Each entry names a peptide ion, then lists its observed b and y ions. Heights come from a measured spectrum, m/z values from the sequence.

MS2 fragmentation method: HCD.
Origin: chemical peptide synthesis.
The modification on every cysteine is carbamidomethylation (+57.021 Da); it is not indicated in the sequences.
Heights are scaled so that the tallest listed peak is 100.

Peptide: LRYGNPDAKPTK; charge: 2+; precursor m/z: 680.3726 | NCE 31
mz=147.113 h=12 id=y1
mz=248.160 h=8 id=y2
mz=270.192 h=3 id=b2
mz=345.213 h=100 id=y3
mz=408.704 h=1 id=b7^2
mz=473.308 h=6 id=y4
mz=490.277 h=1 id=b4
mz=544.345 h=27 id=y5
mz=556.796 h=16 id=b10^2
mz=604.320 h=12 id=b5
mz=607.320 h=8 id=b11^2
mz=756.425 h=5 id=y7
mz=816.400 h=59 id=b7
mz=887.437 h=19 id=b8
mz=1015.532 h=98 id=b9
mz=1090.553 h=4 id=y10
mz=1213.632 h=1 id=b11

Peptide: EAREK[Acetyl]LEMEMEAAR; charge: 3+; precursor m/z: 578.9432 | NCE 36
mz=175.119 h=36 id=y1
mz=201.087 h=4 id=b2
mz=246.156 h=12 id=y2
mz=289.142 h=2 id=y5^2
mz=317.193 h=45 id=y3
mz=328.672 h=14 id=b5^2
mz=357.188 h=8 id=b3
mz=385.214 h=3 id=b6^2
mz=446.236 h=62 id=y4
mz=449.735 h=3 id=b7^2
mz=486.231 h=16 id=b4
mz=577.276 h=100 id=y5
mz=656.336 h=58 id=b5
mz=706.319 h=78 id=y6
mz=769.420 h=38 id=b6
mz=837.359 h=63 id=y7
mz=898.463 h=67 id=b7
mz=966.402 h=23 id=y8
mz=1029.503 h=12 id=b8
mz=1158.546 h=11 id=b9

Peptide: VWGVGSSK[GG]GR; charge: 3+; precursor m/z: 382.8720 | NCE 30
mz=175.119 h=7 id=y1
mz=232.140 h=22 id=y2
mz=281.159 h=3 id=y4^2
mz=286.155 h=10 id=b2
mz=324.675 h=6 id=y5^2
mz=343.176 h=8 id=b3
mz=353.186 h=7 id=y6^2
mz=402.720 h=5 id=y7^2
mz=474.278 h=13 id=y3
mz=499.266 h=1 id=b5
mz=561.310 h=22 id=y4
mz=648.342 h=33 id=y5
mz=705.364 h=100 id=y6
mz=804.432 h=15 id=y7
mz=861.454 h=21 id=y8

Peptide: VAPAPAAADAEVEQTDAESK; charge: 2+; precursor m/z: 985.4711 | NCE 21
mz=234.145 h=1 id=y2
mz=268.166 h=2 id=b3
mz=339.203 h=8 id=b4
mz=507.293 h=2 id=b6
mz=578.330 h=3 id=b7
mz=649.367 h=2 id=b8
mz=764.394 h=1 id=b9
mz=778.358 h=1 id=y7
mz=816.373 h=24 id=y16^2
mz=835.431 h=1 id=b10
mz=900.418 h=100 id=y18^2
mz=907.400 h=3 id=y8
mz=935.937 h=5 id=y19^2
mz=964.473 h=2 id=b11
mz=1006.469 h=2 id=y9
mz=1063.542 h=2 id=b12
mz=1135.511 h=2 id=y10
mz=1206.548 h=2 id=y11
mz=1321.575 h=3 id=y12
mz=1392.613 h=4 id=y13
mz=1463.650 h=2 id=y14
mz=1631.740 h=12 id=y16

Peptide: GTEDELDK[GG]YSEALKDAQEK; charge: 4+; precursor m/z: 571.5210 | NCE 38
mz=147.113 h=83 id=y1
mz=159.076 h=78 id=b2
mz=276.155 h=34 id=y2
mz=288.119 h=32 id=b3
mz=359.690 h=21 id=y6^2
mz=416.232 h=11 id=y7^2
mz=451.751 h=27 id=y8^2
mz=475.251 h=65 id=y4
mz=516.272 h=21 id=y9^2
mz=559.788 h=75 id=y10^2
mz=584.632 h=8 id=y14^3
mz=590.278 h=100 id=y5
mz=641.320 h=80 id=y11^2
mz=665.988 h=4 id=y16^3
mz=718.373 h=93 id=y6
mz=762.389 h=30 id=y12^2
mz=819.902 h=32 id=y13^2
mz=831.457 h=39 id=y7
mz=876.444 h=13 id=y14^2
mz=902.494 h=40 id=y8
mz=1031.537 h=19 id=y9
mz=1118.569 h=40 id=y10
mz=1281.632 h=24 id=y11

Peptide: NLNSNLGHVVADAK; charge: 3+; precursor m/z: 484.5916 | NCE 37
mz=147.113 h=42 id=y1
mz=167.092 h=7 id=y3^2
mz=218.150 h=100 id=y2
mz=228.134 h=19 id=b2
mz=333.177 h=10 id=y3
mz=370.208 h=4 id=y7^2
mz=398.719 h=4 id=y8^2
mz=404.214 h=26 id=y4
mz=503.282 h=33 id=y5
mz=512.283 h=3 id=y10^2
mz=555.799 h=4 id=y11^2
mz=602.351 h=27 id=y6
mz=612.820 h=3 id=y12^2
mz=739.410 h=12 id=y7
mz=796.431 h=32 id=y8
mz=909.515 h=9 id=y9
mz=1023.558 h=3 id=y10

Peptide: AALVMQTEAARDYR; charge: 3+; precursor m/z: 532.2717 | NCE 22
mz=143.081 h=8 id=b2
mz=256.166 h=21 id=b3
mz=338.182 h=12 id=y2
mz=355.234 h=8 id=b4
mz=440.717 h=1 id=y7^2
mz=486.274 h=1 id=b5
mz=491.241 h=5 id=y8^2
mz=555.270 h=17 id=y9^2
mz=620.791 h=100 id=y10^2
mz=670.325 h=72 id=y11^2
mz=726.867 h=41 id=y12^2
mz=762.385 h=4 id=y13^2

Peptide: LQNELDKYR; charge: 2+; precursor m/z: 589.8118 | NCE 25
mz=175.119 h=6 id=y1
mz=242.150 h=49 id=b2
mz=338.182 h=9 id=y2
mz=356.193 h=8 id=b3
mz=466.277 h=29 id=y3
mz=469.241 h=27 id=y7^2
mz=485.235 h=8 id=b4
mz=533.270 h=39 id=y8^2
mz=581.304 h=58 id=y4
mz=598.320 h=2 id=b5
mz=694.388 h=20 id=y5
mz=713.346 h=13 id=b6
mz=823.431 h=14 id=y6
mz=937.474 h=100 id=y7
mz=1004.505 h=5 id=b8

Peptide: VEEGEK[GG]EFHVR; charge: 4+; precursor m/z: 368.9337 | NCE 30
mz=175.119 h=66 id=y1
mz=206.127 h=45 id=y3^2
mz=229.118 h=40 id=b2
mz=274.187 h=65 id=y2
mz=279.661 h=41 id=y4^2
mz=353.517 h=38 id=y7^3
mz=411.246 h=100 id=y3
mz=433.539 h=43 id=b10^3
mz=465.251 h=21 id=y6^2
mz=529.773 h=59 id=y7^2
mz=558.315 h=77 id=y4
mz=649.804 h=19 id=b10^2
mz=687.357 h=80 id=y5

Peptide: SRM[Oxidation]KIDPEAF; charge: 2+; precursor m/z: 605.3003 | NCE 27
mz=166.086 h=8 id=y1
mz=237.123 h=9 id=y2
mz=244.140 h=1 id=b2
mz=366.166 h=2 id=y3
mz=374.195 h=5 id=b6^2
mz=422.721 h=3 id=b7^2
mz=463.219 h=49 id=y4
mz=487.242 h=61 id=b8^2
mz=519.271 h=2 id=b4
mz=522.761 h=100 id=b9^2
mz=578.246 h=5 id=y5
mz=632.355 h=13 id=b5
mz=747.382 h=72 id=b6
mz=819.425 h=2 id=y7
mz=844.435 h=2 id=b7
mz=973.477 h=7 id=b8
mz=1044.514 h=3 id=b9

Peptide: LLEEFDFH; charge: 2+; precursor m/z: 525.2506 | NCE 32
mz=156.077 h=100 id=y1
mz=227.175 h=48 id=b2
mz=303.145 h=65 id=y2
mz=418.172 h=30 id=y3
mz=565.241 h=38 id=y4
mz=694.283 h=29 id=y5
mz=823.326 h=86 id=y6
mz=936.410 h=38 id=y7